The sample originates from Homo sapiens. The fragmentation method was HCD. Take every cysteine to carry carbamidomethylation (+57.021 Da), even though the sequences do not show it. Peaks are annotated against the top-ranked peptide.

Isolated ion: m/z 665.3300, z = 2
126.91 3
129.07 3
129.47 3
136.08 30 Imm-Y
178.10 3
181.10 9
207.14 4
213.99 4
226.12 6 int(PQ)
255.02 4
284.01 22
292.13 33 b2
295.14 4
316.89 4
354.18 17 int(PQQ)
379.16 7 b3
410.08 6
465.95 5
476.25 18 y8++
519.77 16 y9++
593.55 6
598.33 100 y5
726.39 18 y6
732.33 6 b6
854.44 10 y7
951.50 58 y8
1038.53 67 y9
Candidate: YQSPQQPPQTR (prob. 0.99)
Modifications: none
Chemical formula: C57H88N18O19
Calculated mass: 1328.6473 Da
Precursor error: -1.4 ppm
Explained intensity: 83%
Species: Homo sapiens